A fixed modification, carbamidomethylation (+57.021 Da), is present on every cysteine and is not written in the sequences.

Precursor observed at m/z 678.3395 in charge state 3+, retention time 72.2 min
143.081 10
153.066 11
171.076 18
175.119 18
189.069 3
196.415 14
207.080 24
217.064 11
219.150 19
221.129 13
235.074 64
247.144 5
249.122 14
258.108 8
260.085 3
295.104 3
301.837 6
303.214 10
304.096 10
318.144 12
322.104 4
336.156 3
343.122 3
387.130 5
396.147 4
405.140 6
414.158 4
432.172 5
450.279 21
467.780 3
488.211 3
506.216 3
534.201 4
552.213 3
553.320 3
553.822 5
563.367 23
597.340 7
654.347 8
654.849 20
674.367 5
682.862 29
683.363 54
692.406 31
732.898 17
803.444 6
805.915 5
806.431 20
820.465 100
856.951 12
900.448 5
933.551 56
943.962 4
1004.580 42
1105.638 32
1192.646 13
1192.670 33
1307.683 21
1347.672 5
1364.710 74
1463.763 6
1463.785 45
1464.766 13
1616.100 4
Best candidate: M[+15.9949]SSTFVGN[+0.9840]STAIQELFKR
Confidence in the match: secure
Could also be: none found
Elemental formula: C88H141N23O30S | Calculated monoisotopic mass: 2031.9935 Da | Bond coverage: 16 of 17 | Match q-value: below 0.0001 | Order not shown by the fragments: M1-S2
Peaks accounted for: y6 820.465 | y12 1364.710 | b2 235.074 | y7 933.551 | y13 1463.785 | y8 1004.580 | y10 1192.670 | y9 1105.638 | y5 692.406 | y12^2 682.862 | a2 207.080 | y4 563.367 | y11 1307.683 | y3 450.279 | FV-CO internal 219.150 | y1 175.119 | b2-CH4SO 171.076 | TF internal 249.122 | TF-CO internal 221.129 | STF-H2O internal 318.144 | b2-H2O 217.064 | b3-H2O 304.096 | y2 303.214 | y11^2 654.347 | b3-CH4SO 258.108 | y6-NH3 803.444 | b4-H2O 405.140 | y12-NH3 1347.672 | FV internal 247.144 | y14^2 805.915 | b3 322.104 | GN[+0.9840]S internal 260.085 | b5-H2O 552.213 | STF internal 336.156 | y9^2 553.320

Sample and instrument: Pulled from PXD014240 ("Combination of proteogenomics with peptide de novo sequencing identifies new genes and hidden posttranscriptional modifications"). Species: Sordaria macrospora. Recorded for this sample: strain: R19027 (wild type); genotype: wild type; genome: PRJNA391581; material: mycelium; time: 7 days; medium: BMM liquid medium; method: trypsin digestion, pH 8. Proteins were subjected to digestion with trypsin.